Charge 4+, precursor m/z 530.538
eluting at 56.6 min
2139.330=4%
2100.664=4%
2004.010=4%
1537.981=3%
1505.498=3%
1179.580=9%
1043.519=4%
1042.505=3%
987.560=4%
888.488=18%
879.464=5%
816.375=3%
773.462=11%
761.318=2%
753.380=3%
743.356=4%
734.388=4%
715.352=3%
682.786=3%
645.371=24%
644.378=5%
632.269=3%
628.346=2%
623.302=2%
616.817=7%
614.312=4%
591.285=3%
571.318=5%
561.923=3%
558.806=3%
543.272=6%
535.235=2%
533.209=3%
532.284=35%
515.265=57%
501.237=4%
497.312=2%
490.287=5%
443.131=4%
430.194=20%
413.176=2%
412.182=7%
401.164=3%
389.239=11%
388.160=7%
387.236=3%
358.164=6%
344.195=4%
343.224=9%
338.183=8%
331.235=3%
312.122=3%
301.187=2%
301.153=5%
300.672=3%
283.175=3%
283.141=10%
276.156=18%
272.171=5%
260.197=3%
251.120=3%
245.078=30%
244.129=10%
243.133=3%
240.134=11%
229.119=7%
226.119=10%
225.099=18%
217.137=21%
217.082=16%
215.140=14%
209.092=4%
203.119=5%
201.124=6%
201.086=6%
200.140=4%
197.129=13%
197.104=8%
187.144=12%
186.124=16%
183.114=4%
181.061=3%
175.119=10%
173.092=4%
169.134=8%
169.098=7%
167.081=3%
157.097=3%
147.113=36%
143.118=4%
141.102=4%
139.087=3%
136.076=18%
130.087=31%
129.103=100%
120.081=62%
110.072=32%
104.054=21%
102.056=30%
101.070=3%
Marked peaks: 120.08 = immonium F, 515.27 = y_5-NH3+, 532.28 = y_5+, 102.06 = immonium E, 645.37 = y_6+, 104.05 = immonium M, 773.46 = y_7+, 175.12 = y_1+, 358.16 = int. IDE, 644.38 = b_6+, 344.20 = y_3-NH3+, 987.56 = y_9+, 387.24 = y_7++, 283.18 = b_3-H2O+, 558.81 = y_10++, 497.31 = b_5+, 628.35 = y_6-NH3+, 301.19 = b_3+
Proposed peptide: TKAPVFMIDEVDKIGNSVR, 0.99
Matched intensity: 28%
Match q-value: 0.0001
Protein: Lon protease (lon, A0A0B7GSF2)
Residues: 471-489
Stretches of unproven order: T1-A3, P4-V5, M7-D9, V11-D12, G15-V18
Apparently also in the isolation window: GKDEIAEISHYFNQTIEK/4 at m/z 531.27, with 147.11 = y_1+, 186.12 = b_2+, 276.16 = y_2+, 301.15 = b_3+, 389.24 = y_3+, 430.19 = b_4+, 490.29 = y_4+, 614.31 = b_6+, 743.36 = b_7+, 879.46 = y_7+, 1179.58 = y_9+

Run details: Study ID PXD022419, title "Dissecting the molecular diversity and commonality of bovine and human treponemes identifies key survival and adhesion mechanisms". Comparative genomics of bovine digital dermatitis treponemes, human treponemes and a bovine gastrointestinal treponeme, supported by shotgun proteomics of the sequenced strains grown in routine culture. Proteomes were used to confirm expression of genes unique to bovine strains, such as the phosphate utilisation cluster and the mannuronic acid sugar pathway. Sample details: material: cell pellet. Digestion enzyme: trypsin. The spectra were recorded on Q Exactive.